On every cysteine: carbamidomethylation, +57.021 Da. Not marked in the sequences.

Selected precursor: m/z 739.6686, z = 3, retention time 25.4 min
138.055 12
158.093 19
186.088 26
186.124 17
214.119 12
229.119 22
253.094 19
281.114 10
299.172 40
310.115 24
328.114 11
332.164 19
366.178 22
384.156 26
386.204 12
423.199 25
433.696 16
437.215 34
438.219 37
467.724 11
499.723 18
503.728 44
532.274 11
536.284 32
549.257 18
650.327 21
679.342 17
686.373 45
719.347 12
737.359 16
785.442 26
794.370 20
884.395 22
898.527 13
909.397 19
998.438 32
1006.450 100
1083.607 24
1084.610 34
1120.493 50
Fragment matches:
mz,ion
186.124,internal NV-CO
214.119,internal NV
310.115,b3
328.114,internal PDD
386.204,y3-NH3
423.199,b4
433.696,b8-H2O 2+
499.723,b9 2+
503.728,y8 2+
532.274,y4
536.284,b5
549.257,b10 2+
650.327,b6
679.342,y5
719.347,b7-H2O
737.359,b7
794.370,y6
884.395,b8
909.397,y7
998.438,b9
1006.450,y8
1120.493,y9
Candidates:
  N[Deamidated]GHIINSM[Oxidation]NVNPDDFEQQK, strong
Modifications: deamidation on N1 and oxidation on M8
Formula: C92H141N27O35S
Explained intensity: 56%
Bonds covered: 13 of 18
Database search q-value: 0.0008
Protein: Rhodanese sulfurtransferase like protein (pspE, A0A131MSK0)
Taxon: Legionella pneumophila
Neutral mass: 2215.984 Da

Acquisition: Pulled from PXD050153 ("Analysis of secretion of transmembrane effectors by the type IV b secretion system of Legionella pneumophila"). The biological source of the sample is Legionella pneumophila. The digestion used trypsin. The spectra come from Q Exactive, and fragmentation was by HCD.